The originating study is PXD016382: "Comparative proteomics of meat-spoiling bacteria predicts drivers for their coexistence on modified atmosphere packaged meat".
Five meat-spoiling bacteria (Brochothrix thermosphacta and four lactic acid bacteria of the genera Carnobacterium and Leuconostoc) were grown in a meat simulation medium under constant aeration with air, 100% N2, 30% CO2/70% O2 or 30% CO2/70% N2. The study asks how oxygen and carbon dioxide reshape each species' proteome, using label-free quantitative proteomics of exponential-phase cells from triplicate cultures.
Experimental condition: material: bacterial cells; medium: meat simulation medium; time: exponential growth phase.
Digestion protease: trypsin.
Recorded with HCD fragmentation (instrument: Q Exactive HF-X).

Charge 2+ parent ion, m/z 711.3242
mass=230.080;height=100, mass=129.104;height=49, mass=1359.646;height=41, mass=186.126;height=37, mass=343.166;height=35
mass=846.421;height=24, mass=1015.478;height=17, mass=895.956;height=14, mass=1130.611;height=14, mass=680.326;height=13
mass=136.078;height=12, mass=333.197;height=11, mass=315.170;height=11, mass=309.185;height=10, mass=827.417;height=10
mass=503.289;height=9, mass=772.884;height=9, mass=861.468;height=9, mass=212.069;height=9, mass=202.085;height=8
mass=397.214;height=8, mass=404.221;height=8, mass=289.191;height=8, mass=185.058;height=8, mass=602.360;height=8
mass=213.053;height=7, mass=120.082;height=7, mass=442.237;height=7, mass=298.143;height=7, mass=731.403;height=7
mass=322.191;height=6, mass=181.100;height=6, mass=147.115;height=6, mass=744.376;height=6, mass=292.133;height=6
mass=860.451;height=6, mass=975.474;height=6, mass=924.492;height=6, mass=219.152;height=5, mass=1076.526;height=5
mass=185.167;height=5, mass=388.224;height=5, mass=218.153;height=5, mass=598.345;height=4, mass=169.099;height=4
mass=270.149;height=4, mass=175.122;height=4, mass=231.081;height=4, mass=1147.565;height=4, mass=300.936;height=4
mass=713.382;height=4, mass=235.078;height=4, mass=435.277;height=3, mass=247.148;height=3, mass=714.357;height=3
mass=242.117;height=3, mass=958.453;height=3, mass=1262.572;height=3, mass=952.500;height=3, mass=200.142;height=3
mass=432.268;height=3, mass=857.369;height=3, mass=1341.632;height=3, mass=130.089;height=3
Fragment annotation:
y1	175.122
y2	322.191
y3	435.277
y4	598.345
y5	713.382
y6	827.417
y7	958.453
y8	1015.478
b3-H2O	242.117
b4-CH4SO	343.166
immonium F	120.082
immonium Y	136.078
First choice: ATSM(ox)GMNDYIFR
Chance of being right: 90%
Calculated monoisotopic mass: 1420.6115 Da | Precursor mass error: +15.7 ppm | Bond coverage: 8 of 11 | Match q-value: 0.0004 | From protein: Transcription termination/antitermination protein NusG (nusG, A0AAW8RAJ9) | Position in protein: 31-42 | Species: Carnobacterium divergens | Measured neutral mass: 1420.634 Da | Order not fixed by the main ion series: A1-M4